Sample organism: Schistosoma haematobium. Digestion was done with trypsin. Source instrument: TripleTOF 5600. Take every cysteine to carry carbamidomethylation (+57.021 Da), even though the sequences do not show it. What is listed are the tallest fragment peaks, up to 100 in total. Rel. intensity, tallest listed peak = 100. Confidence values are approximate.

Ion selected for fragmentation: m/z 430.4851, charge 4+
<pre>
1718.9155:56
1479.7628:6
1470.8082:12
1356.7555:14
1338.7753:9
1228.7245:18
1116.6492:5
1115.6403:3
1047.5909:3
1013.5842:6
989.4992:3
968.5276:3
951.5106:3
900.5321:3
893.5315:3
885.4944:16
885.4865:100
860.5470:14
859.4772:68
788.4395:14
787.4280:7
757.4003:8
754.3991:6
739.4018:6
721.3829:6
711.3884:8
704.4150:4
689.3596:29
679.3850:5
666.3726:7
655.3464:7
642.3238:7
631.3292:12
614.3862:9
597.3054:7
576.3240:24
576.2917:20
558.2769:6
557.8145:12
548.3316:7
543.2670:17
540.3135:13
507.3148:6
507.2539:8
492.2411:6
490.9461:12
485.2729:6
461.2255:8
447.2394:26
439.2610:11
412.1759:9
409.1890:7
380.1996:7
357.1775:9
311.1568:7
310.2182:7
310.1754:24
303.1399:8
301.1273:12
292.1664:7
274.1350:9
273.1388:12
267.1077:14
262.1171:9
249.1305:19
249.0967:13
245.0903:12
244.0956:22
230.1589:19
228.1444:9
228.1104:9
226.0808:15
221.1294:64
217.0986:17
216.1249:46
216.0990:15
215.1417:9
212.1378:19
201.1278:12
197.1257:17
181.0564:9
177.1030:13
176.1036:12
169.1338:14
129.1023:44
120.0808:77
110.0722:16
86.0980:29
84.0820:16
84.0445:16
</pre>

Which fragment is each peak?
y2 +YK (310.1754), y3 +H (447.2394), y4 +E (576.2917), y5 +I (689.3596), y6 +V (788.4395), y7 +P (885.4865), y8 +K (1013.5842), y9++ +T (557.8145), y11 +EL (1356.7555), y12 +N (1470.8082), y12+++ (490.9461), y1-H2O (129.1023), y2-H2O (292.1664), y4-H2O (558.2769), y11-H2O (1338.7753), a2 (221.1294), parent (1718.9155), internal NEL (357.1775), internal PVIE (439.2610), E-H2O immonium (84.0445), K-NH3 immonium (84.0820), L/I immonium (86.0980), H immonium (110.0722), F immonium (120.0808)

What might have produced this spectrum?
TFNELTKPVIEHYK (confidence 99%)

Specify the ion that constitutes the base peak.
Identity of m/z 885.4865: y7 - the last 7 residues (PVIEHYK), charge 1+.

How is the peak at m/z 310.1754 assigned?
m/z 310.1754 = y2; the last 2 residues (YK), charge 1+.

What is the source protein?
adenylate kinase (MS3_01650, A0A094ZKP5), residues 153 to 166.